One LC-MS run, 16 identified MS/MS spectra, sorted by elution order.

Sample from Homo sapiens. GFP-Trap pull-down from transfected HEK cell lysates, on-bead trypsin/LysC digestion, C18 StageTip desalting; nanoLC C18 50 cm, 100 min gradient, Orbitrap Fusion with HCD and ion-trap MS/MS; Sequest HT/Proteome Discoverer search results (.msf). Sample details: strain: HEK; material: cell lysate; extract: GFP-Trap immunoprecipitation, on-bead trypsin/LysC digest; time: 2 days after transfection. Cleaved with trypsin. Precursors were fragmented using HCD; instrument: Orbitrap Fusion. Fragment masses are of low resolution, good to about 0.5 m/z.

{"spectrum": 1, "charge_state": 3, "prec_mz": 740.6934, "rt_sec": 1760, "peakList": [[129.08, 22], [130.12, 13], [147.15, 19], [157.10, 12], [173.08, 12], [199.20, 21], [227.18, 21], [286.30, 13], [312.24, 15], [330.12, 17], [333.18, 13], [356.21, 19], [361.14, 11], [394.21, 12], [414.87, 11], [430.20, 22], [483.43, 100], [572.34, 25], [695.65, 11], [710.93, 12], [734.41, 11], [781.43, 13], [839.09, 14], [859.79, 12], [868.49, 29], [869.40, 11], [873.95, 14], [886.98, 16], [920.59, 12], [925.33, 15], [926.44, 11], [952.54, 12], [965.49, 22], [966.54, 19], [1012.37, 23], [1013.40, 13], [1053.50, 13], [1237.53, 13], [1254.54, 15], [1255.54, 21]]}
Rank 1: EHYPVSSPSSPSPPAQPGGVSR
Est. probability: 90%
Not ruled out: -
Elemental formula: C96H146N28O33; Precursor error: -1.1 ppm; Backbone bonds with an ion: 6 of 21; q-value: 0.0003; Source protein: Ankyrin repeat domain-containing protein 17 (ANKRD17, O75179); Protein's organism: Homo sapiens; Neutral mass: 2219.058 Da
Peak annotations: 157.10: y1-H2O, 361.14: y3, 430.20: b3, 483.43: y10^2, 572.34: y6, 710.93: y15^2, 868.49: y9, 869.40: y9+i, 886.98: y19-H2O^2, 965.49: y10, 1053.50: b10-H2O, 1237.53: b12-H2O, 1255.54: b12

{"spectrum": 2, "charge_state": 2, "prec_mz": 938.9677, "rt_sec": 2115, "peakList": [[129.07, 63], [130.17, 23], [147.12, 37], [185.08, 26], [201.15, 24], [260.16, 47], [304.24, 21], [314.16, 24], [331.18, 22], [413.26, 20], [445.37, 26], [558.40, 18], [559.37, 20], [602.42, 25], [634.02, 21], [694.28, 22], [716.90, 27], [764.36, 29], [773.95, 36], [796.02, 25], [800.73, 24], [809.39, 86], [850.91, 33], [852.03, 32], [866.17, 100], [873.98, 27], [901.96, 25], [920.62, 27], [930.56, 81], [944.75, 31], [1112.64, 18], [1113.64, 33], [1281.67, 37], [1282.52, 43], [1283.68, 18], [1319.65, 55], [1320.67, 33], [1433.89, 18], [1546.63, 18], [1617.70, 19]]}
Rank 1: MKEEMDRAQAELNALK
Est. probability: 99%
Not ruled out: -
Elemental formula: C77H133N23O27S2; Precursor error: +1.4 ppm; Backbone bonds with an ion: 6 of 15; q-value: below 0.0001; Source protein: Tumor susceptibility gene 101 protein (TSG101, Q99816); Protein's organism: Homo sapiens; Neutral mass: 1875.921 Da
Peak annotations: 129.07: y1-H2O, 147.12: y1, 260.16: b2 or y2, 314.16: y3-NH3, 331.18: y3, 445.37: y4, 558.40: y5, 716.90: b12^2, 764.36: b6, 773.95: b13^2, 809.39: y14^2 or b14^2, 866.17: b15^2, 920.62: b7, 1113.64: y10, 1319.65: b11, 1320.67: b11+i, 1546.63: b13, 1617.70: b14 or y14

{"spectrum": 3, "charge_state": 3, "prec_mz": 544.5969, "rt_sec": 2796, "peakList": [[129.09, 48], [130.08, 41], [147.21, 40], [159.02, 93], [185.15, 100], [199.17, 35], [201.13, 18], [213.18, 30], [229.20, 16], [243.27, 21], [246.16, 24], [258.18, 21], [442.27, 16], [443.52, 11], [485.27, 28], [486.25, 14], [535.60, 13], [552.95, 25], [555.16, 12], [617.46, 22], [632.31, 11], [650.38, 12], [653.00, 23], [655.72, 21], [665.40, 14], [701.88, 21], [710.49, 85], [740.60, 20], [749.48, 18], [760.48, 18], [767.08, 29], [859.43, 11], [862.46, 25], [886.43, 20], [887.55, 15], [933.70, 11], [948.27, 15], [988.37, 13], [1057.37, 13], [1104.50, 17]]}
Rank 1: VLDAESMHDCVSVVK
Est. probability: 90%
Not ruled out: -
Source protein: E3 ubiquitin-protein ligase HUWE1 (HUWE1, Q7Z6Z7); Protein's organism: Homo sapiens; Neutral mass: 1630.769 Da
Peak annotations: 129.09: y1-H2O, 147.21: y1, 185.15: a2, 213.18: b2, 229.20: y2-NH3, 246.16: y2, 442.27: b8^2, 552.95: y10^2, 617.46: y11^2, 653.00: y12^2, 710.49: y13^2, 749.48: y7, 767.08: y14^2, 886.43: y8, 1104.50: y10

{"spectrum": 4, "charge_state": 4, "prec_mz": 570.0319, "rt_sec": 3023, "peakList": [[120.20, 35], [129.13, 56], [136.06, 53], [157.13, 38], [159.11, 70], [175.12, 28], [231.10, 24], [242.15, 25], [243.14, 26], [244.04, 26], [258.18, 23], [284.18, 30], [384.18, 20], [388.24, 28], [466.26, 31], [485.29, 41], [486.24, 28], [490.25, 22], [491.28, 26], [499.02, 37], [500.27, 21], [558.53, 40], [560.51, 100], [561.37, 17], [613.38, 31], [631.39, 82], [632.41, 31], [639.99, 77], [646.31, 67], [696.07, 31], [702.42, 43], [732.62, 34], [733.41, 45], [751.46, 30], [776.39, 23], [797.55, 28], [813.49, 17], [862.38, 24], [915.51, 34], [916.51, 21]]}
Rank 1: QSGEPFLQDGSCINVAPHLHK
Est. probability: 90%
Not ruled out: -
Source protein: Lysine-specific demethylase 3B (KDM3B, Q7LBC6); Protein's organism: Homo sapiens; Neutral mass: 2276.098 Da
Peak annotations: 120.20: Imm-F, 129.13: y1-H2O, 284.18: y2, 384.18: b4-H2O, 613.38: y5-H2O, 631.39: y5, 632.41: y5+i, 646.31: b6, 696.07: y13^2, 702.42: y6, 915.51: y8, 916.51: y8+i

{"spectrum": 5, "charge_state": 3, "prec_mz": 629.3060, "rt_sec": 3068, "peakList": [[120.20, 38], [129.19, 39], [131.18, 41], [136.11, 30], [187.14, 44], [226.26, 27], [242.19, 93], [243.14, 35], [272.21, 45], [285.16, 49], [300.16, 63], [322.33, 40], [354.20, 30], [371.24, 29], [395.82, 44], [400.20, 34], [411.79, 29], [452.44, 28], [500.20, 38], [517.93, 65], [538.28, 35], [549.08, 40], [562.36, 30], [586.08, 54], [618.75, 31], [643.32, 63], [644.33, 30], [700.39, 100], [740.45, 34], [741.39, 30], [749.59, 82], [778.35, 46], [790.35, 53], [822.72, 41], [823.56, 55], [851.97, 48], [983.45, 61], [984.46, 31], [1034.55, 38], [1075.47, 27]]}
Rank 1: LQFHDVAGDIFHQQCK
Est. probability: 90%
Not ruled out: -
Source protein: Glucose-6-phosphate 1-dehydrogenase (G6PD, P11413); Protein's organism: Homo sapiens; Neutral mass: 1884.896 Da
Peak annotations: 120.20: Imm-F, 129.19: y1-H2O, 242.19: b2, 322.33: y5^2, 395.82: y6^2, 452.44: y7^2, 500.20: y13^3, 538.28: y9^2, 549.08: b10^2 or y14^3, 643.32: y5, 644.33: y5+i, 740.45: b6, 749.59: y13^2, 790.35: y6, 822.72: y14^2, 983.45: b9, 984.46: b9+i, 1075.47: y9

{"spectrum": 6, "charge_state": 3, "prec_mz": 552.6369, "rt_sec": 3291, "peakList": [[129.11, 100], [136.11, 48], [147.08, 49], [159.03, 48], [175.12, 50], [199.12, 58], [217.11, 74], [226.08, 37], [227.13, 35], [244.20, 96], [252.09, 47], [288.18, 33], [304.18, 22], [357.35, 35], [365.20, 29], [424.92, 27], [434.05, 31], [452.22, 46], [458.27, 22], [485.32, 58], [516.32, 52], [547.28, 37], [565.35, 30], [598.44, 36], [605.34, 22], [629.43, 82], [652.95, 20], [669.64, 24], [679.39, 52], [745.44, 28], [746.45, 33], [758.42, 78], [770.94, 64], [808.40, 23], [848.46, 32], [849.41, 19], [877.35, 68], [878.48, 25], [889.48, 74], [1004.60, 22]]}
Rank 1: HNLSLNECFIKLPK
Est. probability: 90%
Not ruled out: -
Neutral mass: 1654.889 Da
Peak annotations: 129.11: y1-H2O, 147.08: y1, 244.20: y2, 252.09: b2, 357.35: y3, 365.20: b3, 424.92: y7^2, 434.05: b11^3, 452.22: b4, 485.32: y4, 565.35: b5, 598.44: y5, 679.39: b6, 745.44: y6, 808.40: b7, 848.46: y7, 849.41: y7+i

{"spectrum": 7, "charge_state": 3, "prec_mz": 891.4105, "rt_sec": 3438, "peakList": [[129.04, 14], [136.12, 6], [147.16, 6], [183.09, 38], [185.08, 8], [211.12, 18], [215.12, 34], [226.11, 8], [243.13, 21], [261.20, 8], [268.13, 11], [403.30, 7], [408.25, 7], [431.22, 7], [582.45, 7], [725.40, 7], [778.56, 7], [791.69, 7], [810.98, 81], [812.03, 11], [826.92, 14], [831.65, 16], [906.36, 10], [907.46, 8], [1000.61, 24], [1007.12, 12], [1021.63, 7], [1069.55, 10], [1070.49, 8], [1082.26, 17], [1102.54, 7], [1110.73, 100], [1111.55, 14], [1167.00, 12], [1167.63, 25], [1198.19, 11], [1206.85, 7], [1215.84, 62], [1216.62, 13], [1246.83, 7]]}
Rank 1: IEPLGYCEDAESNRQLESTEFNK
Est. probability: 90%
Not ruled out: -
Source protein: PHD finger protein 3 (PHF3, Q92576); Protein's organism: Homo sapiens; Neutral mass: 2671.210 Da
Peak annotations: 129.04: y1-H2O, 136.12: Imm-Y, 147.16: y1, 215.12: a2, 243.13: b2, 261.20: y2, 408.25: y3, 725.40: y6, 778.56: y20^3, 791.69: y13^2, 810.98: y21^3, 826.92: y14^2, 1000.61: y17^2, 1082.26: y18^2, 1110.73: y19^2, 1167.00: y20^2, 1215.84: y21^2

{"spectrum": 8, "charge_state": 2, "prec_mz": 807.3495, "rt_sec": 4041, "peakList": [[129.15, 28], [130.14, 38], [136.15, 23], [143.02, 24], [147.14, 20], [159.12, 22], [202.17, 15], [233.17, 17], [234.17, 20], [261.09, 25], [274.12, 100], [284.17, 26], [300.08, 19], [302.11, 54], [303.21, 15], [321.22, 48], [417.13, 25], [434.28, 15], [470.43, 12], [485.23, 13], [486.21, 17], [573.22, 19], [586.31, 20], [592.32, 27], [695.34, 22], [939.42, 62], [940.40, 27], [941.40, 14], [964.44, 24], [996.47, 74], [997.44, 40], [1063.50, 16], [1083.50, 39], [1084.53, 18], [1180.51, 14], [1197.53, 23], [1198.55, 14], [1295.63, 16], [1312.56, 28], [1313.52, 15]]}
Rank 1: DWDNSGPFCGTISSK
Est. probability: 90%
Not ruled out: -
Source protein: Protein PALS2 (PALS2, Q9NZW5); Protein's organism: Homo sapiens; Neutral mass: 1612.684 Da
Peak annotations: 129.15: y1-H2O, 147.14: y1, 159.12: Imm-W, 234.17: y2, 274.12: a2, 284.17: b2-H2O, 302.11: b2, 321.22: y3, 417.13: b3, 434.28: y4, 470.43: y9^2, 592.32: y6, 695.34: y7, 939.42: y9, 940.40: y9+i, 996.47: y10, 997.44: y10+i, 1083.50: y11, 1084.53: y11+i, 1180.51: b11 or y12-NH3, 1197.53: y12, 1198.55: y12+i, 1295.63: y13-NH3, 1312.56: y13, 1313.52: y13+i

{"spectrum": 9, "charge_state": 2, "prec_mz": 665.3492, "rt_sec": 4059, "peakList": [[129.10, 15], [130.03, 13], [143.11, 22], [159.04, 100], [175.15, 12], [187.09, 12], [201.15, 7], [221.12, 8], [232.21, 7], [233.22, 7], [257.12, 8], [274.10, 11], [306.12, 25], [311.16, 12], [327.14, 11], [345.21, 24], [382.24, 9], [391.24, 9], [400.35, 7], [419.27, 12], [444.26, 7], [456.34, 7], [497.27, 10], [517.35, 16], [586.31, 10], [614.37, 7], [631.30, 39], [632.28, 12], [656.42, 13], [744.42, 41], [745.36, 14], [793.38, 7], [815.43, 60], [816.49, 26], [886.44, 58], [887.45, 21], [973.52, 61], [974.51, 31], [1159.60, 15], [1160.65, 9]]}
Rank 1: GIWSAALNGDLGR
Est. probability: 99%
Not ruled out: -
Elemental formula: C58H92N18O18; Precursor error: +0.1 ppm; Backbone bonds with an ion: 10 of 12; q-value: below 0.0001; Source protein: Ankyrin repeat domain-containing protein 39 (ANKRD39, Q53RE8); Protein's organism: Homo sapiens; Neutral mass: 1328.684 Da
Peak annotations: 143.11: a2, 159.04: Imm-W, 175.15: y1, 232.21: y2, 327.14: y3-H2O, 345.21: y3, 444.26: b4, 497.27: b5-H2O, 517.35: y5, 586.31: b6, 614.37: y6-NH3, 631.30: y6, 632.28: y6+i, 656.42: parent-H2O^2, 744.42: y7, 745.36: y7+i, 815.43: y8, 816.49: y8+i, 886.44: y9, 887.45: y9+i, 973.52: y10, 974.51: y10+i, 1159.60: y11, 1160.65: y11+i

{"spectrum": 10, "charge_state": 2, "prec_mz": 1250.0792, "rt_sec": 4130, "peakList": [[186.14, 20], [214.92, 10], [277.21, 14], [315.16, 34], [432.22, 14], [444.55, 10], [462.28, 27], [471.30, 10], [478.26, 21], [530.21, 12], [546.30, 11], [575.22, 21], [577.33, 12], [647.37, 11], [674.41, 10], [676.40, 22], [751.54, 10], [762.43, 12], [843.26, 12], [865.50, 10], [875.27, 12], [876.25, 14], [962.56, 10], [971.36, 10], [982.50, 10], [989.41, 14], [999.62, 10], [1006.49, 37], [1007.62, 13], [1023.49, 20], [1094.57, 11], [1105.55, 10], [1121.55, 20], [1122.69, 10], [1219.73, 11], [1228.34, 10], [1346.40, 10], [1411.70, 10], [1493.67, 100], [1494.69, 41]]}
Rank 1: NAEFLTCNIPTSNASNNMVTTEK
Est. probability: 90%
Not ruled out: -
Source protein: Double-stranded RNA-specific adenosine deaminase (ADAR, P55265); Protein's organism: Homo sapiens; Neutral mass: 2498.144 Da
Peak annotations: 186.14: b2, 315.16: b3, 462.28: b4, 478.26: y4, 575.22: b5, 577.33: y5, 676.40: b6, 762.43: b7-NH3, 865.50: a8, 875.27: b8-H2O, 876.25: b8-NH3, 989.41: b9-NH3, 1006.49: b9, 1007.62: b9+i, 1023.49: y9, 1094.57: y10, 1493.67: y14, 1494.69: y14+i

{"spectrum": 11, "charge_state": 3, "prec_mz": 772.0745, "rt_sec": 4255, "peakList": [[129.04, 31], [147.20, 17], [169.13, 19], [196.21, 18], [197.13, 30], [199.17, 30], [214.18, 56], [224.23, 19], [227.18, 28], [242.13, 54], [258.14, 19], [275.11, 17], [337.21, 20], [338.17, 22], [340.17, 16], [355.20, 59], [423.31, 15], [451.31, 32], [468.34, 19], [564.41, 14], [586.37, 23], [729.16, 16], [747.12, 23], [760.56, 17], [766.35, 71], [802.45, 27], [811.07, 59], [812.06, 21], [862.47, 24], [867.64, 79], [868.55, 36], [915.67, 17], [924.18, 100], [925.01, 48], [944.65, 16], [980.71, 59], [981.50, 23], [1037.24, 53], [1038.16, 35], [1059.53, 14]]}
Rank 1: QLLILLQNCTDEGEREAIQK
Est. probability: 90%
Not ruled out: -
Source protein: Ribonuclease P/MRP protein subunit POP5 (POP5, Q969H6); Protein's organism: Homo sapiens; Neutral mass: 2313.202 Da
Peak annotations: 129.04: y1-H2O, 147.20: y1, 214.18: a2, 224.23: b2-H2O, 242.13: b2, 258.14: y2-NH3, 275.11: y2, 337.21: b3-H2O, 338.17: b3-NH3, 355.20: b3, 451.31: b4-NH3, 468.34: b4, 564.41: b5-NH3, 747.12: y13^2, 766.35: parent-H2O^3, 811.07: y14^2, 867.64: y15^2, 924.18: y16^2, 980.71: y17^2, 1037.24: y18^2, 1059.53: y9

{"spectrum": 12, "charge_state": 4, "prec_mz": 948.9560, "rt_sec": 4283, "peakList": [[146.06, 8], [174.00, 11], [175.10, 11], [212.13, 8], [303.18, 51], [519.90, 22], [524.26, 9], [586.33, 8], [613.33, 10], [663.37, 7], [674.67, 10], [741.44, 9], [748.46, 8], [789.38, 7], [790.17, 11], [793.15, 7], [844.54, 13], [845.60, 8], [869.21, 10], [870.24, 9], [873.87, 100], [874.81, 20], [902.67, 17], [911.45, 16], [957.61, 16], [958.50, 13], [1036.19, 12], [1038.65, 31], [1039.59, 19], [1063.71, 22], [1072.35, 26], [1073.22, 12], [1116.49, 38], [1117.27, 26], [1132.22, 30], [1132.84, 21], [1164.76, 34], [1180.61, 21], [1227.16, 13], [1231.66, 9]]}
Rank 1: [+42.0106]-MEPPSCIQDEPFPHPLEPEPGVSAQPGPGKPSDKR
Est. probability: 90%
Not ruled out: -
Source protein: TBC1 domain family member 4 (TBC1D4, O60343); Protein's organism: Homo sapiens; Neutral mass: 3791.795 Da
Peak annotations: 146.06: a1, 174.00: b1, 175.10: y1, 303.18: y2, 519.90: y10^2, 789.38: y16^2, 793.15: y23^3, 902.67: y18^2, 1036.19: y29^3, 1038.65: y10, 1039.59: y10+i, 1072.35: y21^2, 1132.22: y32^3, 1180.61: y23-NH3^2 or y23-H2O^2

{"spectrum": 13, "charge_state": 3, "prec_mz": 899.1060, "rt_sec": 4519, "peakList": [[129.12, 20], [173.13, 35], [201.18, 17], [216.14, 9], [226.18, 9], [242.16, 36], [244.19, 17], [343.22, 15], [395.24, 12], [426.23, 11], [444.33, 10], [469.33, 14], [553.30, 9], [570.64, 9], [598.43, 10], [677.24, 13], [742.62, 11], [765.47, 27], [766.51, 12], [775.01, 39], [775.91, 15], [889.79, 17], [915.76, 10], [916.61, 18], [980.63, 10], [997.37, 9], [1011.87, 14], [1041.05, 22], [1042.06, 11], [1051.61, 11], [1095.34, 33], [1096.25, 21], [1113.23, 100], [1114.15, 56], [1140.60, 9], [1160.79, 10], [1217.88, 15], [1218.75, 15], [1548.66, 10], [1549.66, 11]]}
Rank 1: LQTQPPSLPGQPPMYSGTFDCFRK
Est. probability: 90%
Not ruled out: -
Source protein: Mitochondrial carnitine/acylcarnitine carrier protein (SLC25A20, O43772); Protein's organism: Homo sapiens; Neutral mass: 2694.296 Da
Peak annotations: 129.12: y1-H2O, 242.16: b2, 343.22: b3, 553.30: y4, 742.62: y20^3, 775.01: y13^2, 915.76: y16^2, 1113.23: y20^2, 1218.75: y22-H2O^2, 1548.66: y13, 1549.66: y13+i

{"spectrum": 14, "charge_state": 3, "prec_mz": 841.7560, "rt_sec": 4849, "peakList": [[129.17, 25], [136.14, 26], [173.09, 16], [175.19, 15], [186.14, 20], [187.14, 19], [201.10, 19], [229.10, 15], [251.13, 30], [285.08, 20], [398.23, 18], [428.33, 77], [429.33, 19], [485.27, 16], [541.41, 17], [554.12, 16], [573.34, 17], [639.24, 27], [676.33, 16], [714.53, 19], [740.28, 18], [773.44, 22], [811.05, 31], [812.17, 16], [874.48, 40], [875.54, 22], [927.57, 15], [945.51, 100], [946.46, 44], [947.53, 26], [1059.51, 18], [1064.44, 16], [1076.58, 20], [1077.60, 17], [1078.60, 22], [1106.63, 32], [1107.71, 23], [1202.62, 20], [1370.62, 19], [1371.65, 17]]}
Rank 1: GQAGGGGPGTGPGLGEAGSLATCELPLAK
Est. probability: 90%
Not ruled out: -
Source protein: Methionine-R-sulfoxide reductase B2, mitochondrial (MSRB2, Q9Y3D2); Protein's organism: Homo sapiens; Neutral mass: 2522.246 Da
Peak annotations: 129.17: y1-H2O or b3^2, 186.14: b2, 201.10: y2-NH3, 229.10: a3, 428.33: y4, 429.33: y4+i, 485.27: b7, 541.41: y5, 573.34: y11^2, 639.24: b9, 740.28: b10, 773.44: y7, 874.48: y8, 875.54: y8+i, 927.57: b23^2 or y9-H2O, 945.51: y9, 946.46: y9+i, 1064.44: b14, 1202.62: y12

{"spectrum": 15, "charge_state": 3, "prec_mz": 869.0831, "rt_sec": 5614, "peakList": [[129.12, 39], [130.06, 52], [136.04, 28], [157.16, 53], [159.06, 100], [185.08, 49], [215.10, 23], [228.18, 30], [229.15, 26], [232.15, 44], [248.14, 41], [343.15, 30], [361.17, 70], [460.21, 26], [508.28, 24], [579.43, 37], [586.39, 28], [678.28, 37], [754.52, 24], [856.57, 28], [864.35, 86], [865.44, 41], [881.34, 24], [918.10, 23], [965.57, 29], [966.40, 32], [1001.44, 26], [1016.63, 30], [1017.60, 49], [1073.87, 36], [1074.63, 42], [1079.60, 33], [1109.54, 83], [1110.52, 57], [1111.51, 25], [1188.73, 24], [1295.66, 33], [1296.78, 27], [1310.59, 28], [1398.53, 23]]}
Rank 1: ALEDPAHFEVWCQNTGEVAFLTK
Est. probability: 90%
Not ruled out: -
Source protein: Probable proline--tRNA ligase, mitochondrial (PARS2, Q7L3T8); Protein's organism: Homo sapiens; Neutral mass: 2604.227 Da
Peak annotations: 129.12: y1-H2O, 157.16: a2, 159.06: Imm-W, 185.08: b2, 215.10: b4^2, 248.14: y2, 343.15: y3-H2O, 361.17: y3, 508.28: y4, 579.43: y5, 678.28: y6, 864.35: y8, 865.44: y8+i, 881.34: b8, 965.57: y9, 1079.60: y10, 1109.54: b10, 1110.52: b10+i, 1295.66: b11, 1296.78: b11+i, 1310.59: y12, 1398.53: b12

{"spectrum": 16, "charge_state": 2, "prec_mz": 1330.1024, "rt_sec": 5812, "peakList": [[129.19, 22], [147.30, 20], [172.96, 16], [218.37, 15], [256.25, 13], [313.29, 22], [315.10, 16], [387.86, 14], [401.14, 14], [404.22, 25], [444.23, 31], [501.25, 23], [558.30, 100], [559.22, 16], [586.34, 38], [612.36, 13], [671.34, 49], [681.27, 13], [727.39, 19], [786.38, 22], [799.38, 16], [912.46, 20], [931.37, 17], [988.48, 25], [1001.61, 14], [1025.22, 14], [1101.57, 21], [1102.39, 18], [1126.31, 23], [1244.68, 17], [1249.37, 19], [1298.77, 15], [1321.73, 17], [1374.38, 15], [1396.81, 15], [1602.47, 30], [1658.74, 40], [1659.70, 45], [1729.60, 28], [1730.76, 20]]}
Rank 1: MGIGLGSENAAGPCNWDEADIGPWAK
Est. probability: 90%
Not ruled out: -
Source protein: Melanoma-associated antigen D2 (MAGED2, Q9UNF1); Protein's organism: Homo sapiens; Neutral mass: 2658.190 Da
Peak annotations: 129.19: y1-H2O, 147.30: y1, 404.22: y3, 444.23: a5, 501.25: y4, 558.30: y5, 559.22: y5+i, 671.34: y6, 727.39: b8-H2O, 786.38: y7, 912.46: b10-H2O, 1001.61: b11, 1101.57: y10, 1102.39: y10+i, 1658.74: y15, 1659.70: y15+i